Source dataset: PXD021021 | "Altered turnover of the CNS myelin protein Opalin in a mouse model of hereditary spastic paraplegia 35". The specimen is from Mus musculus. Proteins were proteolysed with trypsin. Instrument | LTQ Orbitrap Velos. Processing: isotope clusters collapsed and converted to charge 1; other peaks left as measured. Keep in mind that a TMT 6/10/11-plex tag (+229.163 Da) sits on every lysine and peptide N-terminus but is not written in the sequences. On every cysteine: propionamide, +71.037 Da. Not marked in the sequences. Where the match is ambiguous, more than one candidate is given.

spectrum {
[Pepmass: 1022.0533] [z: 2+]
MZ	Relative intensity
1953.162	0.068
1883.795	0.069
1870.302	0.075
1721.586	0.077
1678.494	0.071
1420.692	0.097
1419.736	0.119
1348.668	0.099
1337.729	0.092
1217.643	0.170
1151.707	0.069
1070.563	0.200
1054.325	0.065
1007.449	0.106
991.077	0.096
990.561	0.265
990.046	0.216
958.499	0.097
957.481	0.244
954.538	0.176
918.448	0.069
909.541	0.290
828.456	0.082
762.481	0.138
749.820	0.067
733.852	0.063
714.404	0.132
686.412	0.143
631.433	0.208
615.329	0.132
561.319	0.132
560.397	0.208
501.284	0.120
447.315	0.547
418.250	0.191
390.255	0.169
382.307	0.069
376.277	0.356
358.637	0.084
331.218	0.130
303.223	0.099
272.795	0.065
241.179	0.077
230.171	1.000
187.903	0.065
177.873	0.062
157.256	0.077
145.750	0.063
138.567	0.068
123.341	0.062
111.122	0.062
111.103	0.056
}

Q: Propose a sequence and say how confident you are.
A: TSM(+15.99)NVNEIFMAIAK, 99%

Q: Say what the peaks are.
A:
230.171  cleaved tag
303.223  a1
331.218  b1
376.277  y1
390.255  a2
418.250  b2
447.315  y2
501.284  b3-CH4SO
560.397  y3
615.329  b4-CH4SO
631.433  y4
714.404  b5-CH4SO
762.481  y5
909.541  y6
957.481  b7-CH4SO
1070.563  b8-CH4SO
1217.643  b9-CH4SO

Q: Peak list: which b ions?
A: b1 and b2.